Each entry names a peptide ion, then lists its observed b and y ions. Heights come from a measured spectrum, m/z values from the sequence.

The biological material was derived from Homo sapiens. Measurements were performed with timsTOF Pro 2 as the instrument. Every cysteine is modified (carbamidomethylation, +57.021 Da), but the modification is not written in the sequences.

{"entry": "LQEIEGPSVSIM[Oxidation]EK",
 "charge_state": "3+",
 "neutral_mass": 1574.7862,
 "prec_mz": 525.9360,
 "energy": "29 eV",
 "MZ": [242.150, 276.155, 371.193, 423.191, 453.734, 482.244, 484.277, 536.275, 546.766, 613.319, 623.307, 670.341, 722.375, 809.407, 854.425, 906.460, 963.482],
 "ab": [503, 384, 510, 370, 391, 391, 154, 755, 154, 280, 999, 168, 524, 328, 307, 461, 238],
 "ion": ["b2", "y2", "b3", "y3", "y8++", "y9++", "b4", "y4", "y10++", "b5", "y5", "b6", "y6", "y7", "b8", "y8", "y9"]}

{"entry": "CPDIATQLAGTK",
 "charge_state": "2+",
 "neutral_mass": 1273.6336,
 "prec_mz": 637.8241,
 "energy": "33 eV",
 "MZ": [373.118, 486.202, 489.303, 557.239, 617.362, 718.409, 789.446, 899.429, 902.531, 970.466, 1017.557, 1114.610, 1128.535],
 "ab": [999, 797, 761, 380, 345, 428, 714, 559, 690, 321, 178, 131, 630],
 "ion": ["b3", "b4", "y5", "b5", "y6", "y7", "y8", "b8", "y9", "b9", "y10", "y11", "b11"]}

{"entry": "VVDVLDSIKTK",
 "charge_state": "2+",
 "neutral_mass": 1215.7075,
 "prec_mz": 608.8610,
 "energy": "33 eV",
 "MZ": [314.171, 376.255, 413.239, 489.340, 526.324, 576.372, 641.350, 691.398, 728.383, 804.483, 841.467, 903.551, 1018.578, 1070.609, 1117.646],
 "ab": [440, 236, 459, 259, 109, 322, 281, 463, 200, 686, 318, 395, 999, 281, 468],
 "ion": ["b3", "y3", "b4", "y4", "b5", "y5", "b6", "y6", "b7", "y7", "b8", "y8", "y9", "b10", "y10"]}

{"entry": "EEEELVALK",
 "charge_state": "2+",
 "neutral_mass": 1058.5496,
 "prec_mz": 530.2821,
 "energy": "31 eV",
 "MZ": [259.092, 331.234, 430.302, 517.178, 543.386, 672.429, 729.330, 801.472, 930.514],
 "ab": [503, 635, 221, 221, 482, 999, 103, 378, 303],
 "ion": ["b2", "y3", "y4", "b4", "y5", "y6", "b6", "y7", "y8"]}

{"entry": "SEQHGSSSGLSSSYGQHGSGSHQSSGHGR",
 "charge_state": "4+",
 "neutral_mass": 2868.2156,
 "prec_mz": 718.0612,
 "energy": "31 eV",
 "MZ": [364.675, 369.199, 482.199, 485.715, 513.253, 529.231, 539.221, 548.748, 577.258, 600.285, 626.253, 645.788, 713.285, 728.343, 738.328, 819.859, 857.338, 858.864, 863.375, 906.891, 930.891, 970.422, 1002.918, 1009.456, 1057.454, 1078.976, 1096.488, 1144.487, 1153.509, 1231.519],
 "ab": [877, 201, 165, 410, 359, 532, 481, 453, 661, 934, 460, 395, 855, 582, 999, 532, 877, 474, 244, 525, 481, 395, 611, 338, 395, 604, 280, 266, 72, 72],
 "ion": ["y7++", "y3", "b4", "b10++", "y5", "b11++", "b5", "y11++", "y12++", "y6", "b6", "y13++", "b7", "y7", "y15++", "y16++", "b9", "b17++", "y17++", "y18++", "b19++", "b10", "b21++", "y10", "b11", "y22++", "y11", "b12", "y12", "b13"]}